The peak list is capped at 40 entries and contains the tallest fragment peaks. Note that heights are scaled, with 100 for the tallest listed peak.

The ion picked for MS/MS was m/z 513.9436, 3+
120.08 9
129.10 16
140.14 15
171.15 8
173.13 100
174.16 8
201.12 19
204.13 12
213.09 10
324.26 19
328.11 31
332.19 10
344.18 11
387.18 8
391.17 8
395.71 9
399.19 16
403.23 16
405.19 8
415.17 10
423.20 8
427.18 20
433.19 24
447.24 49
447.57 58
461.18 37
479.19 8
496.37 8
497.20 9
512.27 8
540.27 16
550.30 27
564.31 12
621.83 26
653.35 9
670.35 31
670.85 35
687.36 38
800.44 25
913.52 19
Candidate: SLPDDVLLHFAGAGK, probability 0.99
Modifications: none
Theoretical neutral mass: 1538.8093 Da
Share of listed intensity explained: 74%
Bonds covered: 10 of 14
Cleavage: one end was not made by the enzyme
Order not shown by the fragments: S1-L2, D5-V6, G12-A13, G14-K15
Peak assignments:
Imm-F 120.08
y1-18 129.10
a2 173.13
b2 201.12
y2 204.13
PD internal 213.09
PDD internal 328.11
y4 332.19
y7(2+) 344.18
y5 403.23
PDDV internal 427.18
y13(3+) 447.24
y13(3+) 13C 447.57
PDDVL internal 540.27
y6 550.30
y11(2+) 564.31
y12(2+) 621.83
PDDVLL internal 653.35
y13(2+) 670.35
y13(2+) 13C 670.85
y7 687.36
y8 800.44
y9 913.52

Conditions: Cleavage enzyme: trypsin. The mass spectrometer used for acquisition was Q Exactive.